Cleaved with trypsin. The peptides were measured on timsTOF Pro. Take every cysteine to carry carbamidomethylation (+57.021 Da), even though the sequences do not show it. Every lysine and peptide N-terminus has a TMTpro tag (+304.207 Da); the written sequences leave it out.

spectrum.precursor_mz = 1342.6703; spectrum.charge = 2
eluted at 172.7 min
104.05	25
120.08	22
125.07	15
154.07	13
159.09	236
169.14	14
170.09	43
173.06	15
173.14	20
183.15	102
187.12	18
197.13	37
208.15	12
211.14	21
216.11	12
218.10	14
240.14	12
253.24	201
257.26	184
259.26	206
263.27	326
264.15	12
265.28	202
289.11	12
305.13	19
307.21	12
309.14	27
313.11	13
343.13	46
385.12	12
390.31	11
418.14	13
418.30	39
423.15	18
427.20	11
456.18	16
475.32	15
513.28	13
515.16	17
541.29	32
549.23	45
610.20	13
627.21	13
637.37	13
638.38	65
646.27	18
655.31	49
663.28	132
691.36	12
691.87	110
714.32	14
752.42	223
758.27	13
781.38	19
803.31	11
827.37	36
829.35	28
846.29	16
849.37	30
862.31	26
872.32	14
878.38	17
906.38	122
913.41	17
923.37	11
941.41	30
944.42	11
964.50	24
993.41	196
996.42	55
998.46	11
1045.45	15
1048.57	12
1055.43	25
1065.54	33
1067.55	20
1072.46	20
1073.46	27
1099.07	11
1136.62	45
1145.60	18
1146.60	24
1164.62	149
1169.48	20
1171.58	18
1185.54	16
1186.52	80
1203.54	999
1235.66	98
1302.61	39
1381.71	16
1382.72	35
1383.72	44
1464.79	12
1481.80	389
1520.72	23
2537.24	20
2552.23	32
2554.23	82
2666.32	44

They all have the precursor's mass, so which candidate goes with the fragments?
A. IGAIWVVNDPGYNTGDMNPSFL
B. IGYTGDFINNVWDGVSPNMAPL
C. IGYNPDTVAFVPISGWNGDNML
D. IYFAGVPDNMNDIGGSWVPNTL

C

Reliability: almost certain, 99%
Interpreted peaks: 104.05 -> imm. M, 120.08 -> imm. F, 159.09 -> imm. W, 183.15 -> int. PI-CO, 197.13 -> int. VP, 211.14 -> int. PI, 390.31 -> a1, 418.14 -> int. GDNM, 418.30 -> b1, 475.32 -> b2, 549.23 -> y5, 638.38 -> b3, 663.28 -> y6, 752.42 -> b4, 906.38 -> y8, 964.50 -> b6, 993.41 -> y9, 1065.54 -> b7, 1136.62 -> a8, 1146.60 -> b8-H2O, 1164.62 -> b8, 1185.54 -> y11-H2O, 1186.52 -> y11-NH3, 1203.54 -> y11, 1235.66 -> b9, 1302.61 -> y12, 1382.72 -> b10, 1383.72 -> b10 13C, 1481.80 -> b11, 1520.72 -> y14